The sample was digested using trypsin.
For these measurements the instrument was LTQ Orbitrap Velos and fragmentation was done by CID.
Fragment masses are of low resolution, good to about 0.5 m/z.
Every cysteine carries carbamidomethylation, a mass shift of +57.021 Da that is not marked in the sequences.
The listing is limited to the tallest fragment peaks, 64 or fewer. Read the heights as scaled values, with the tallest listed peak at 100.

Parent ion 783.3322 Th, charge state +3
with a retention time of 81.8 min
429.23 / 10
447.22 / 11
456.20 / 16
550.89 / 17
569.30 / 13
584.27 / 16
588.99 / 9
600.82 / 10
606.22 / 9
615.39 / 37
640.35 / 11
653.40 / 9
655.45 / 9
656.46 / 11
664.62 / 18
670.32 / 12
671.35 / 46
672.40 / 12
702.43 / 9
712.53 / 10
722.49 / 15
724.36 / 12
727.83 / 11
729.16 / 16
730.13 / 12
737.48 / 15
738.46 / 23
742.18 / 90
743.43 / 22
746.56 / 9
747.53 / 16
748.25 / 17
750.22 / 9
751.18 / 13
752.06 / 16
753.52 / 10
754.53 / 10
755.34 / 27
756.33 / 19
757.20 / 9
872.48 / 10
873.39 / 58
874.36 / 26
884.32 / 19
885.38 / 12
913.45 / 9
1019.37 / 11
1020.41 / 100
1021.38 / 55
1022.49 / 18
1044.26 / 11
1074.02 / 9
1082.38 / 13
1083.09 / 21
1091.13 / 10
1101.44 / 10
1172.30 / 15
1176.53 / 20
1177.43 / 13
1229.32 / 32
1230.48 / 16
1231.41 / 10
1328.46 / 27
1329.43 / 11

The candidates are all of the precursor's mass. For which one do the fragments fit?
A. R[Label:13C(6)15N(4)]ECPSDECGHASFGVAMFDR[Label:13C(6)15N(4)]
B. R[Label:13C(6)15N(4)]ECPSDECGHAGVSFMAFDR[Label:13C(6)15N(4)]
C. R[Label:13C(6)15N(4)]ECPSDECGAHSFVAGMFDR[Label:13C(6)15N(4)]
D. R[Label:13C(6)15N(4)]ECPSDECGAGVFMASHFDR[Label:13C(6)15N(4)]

Pick D, R[Label:13C(6)15N(4)]ECPSDECGAGVFMASHFDR[Label:13C(6)15N(4)].

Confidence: 0.99
Explained peaks:
1020.41: y8
742.18: y6
873.39: y7
1021.38: y8 M+1
671.35: y5
615.39: b11²⁺
1229.32: b11
755.34: b6
1328.46: b12
874.36: y7 M+1
738.46: b13²⁺
1176.53: y10
884.32: b7
584.27: y4
1230.48: b11 M+1
456.20: b3
1177.43: y10 M+1
1082.38: b19²⁺ or y19-H2O²⁺
672.40: y5 M+1
885.38: b7 M+1
640.35: b5
1044.26: b8
1329.43: b12 M+1
447.22: y3
429.23: y3-H2O
588.99: y10²⁺
606.22: b11-H2O²⁺